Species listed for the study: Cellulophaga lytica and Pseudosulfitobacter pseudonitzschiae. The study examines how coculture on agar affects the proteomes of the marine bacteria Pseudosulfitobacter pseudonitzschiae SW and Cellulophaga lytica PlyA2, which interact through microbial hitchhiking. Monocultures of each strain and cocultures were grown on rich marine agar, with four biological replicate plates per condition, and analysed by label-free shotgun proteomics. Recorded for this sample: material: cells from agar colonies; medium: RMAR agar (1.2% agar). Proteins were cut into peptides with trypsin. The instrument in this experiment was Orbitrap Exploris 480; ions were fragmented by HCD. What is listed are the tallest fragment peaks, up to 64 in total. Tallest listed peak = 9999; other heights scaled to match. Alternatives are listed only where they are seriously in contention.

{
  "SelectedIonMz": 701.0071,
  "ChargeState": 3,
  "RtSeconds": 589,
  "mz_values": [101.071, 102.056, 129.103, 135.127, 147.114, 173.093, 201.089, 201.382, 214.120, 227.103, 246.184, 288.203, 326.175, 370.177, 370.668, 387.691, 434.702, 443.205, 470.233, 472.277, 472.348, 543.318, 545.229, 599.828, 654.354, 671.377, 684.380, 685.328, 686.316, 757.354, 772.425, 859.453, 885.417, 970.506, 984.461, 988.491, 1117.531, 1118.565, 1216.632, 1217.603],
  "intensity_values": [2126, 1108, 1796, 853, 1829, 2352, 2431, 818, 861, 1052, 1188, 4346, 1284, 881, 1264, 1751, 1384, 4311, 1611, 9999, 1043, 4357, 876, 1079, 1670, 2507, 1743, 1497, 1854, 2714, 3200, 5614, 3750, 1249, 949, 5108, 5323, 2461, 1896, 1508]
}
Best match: AEEKNNAQVEESTQAPEVK (confidence 99%)
PTMs: none; Monoisotopic mass: 2099.9971 Da; Error: +1.1 ppm; Matched intensity: 78%; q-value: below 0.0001; From protein: Small ribosomal subunit protein bS1 (Celly_0178, F0RGI8); Protein's organism: Cellulophaga lytica; Observed mass: 2099.999 Da
Fragment assignments: 101.071 -> imm Q; 102.056 -> imm E; 129.103 -> y1-H2O; 147.114 -> y1; 173.093 -> a2; 201.089 -> b2; 227.103 -> PE internal; 246.184 -> y2; 326.175 -> PEV internal; 370.177 -> b7-H2O^2; 370.668 -> b7-NH3^2; 434.702 -> b8-NH3^2; 443.205 -> b8^2; 472.277 -> y4; 543.318 -> y5; 654.354 -> y6-NH3; 671.377 -> y6; 686.316 -> b6; 757.354 -> b7; 772.425 -> y7; 859.453 -> y8; 885.417 -> b8; 970.506 -> y9-H2O; 984.461 -> b9; 988.491 -> y9; 1117.531 -> y10; 1216.632 -> y11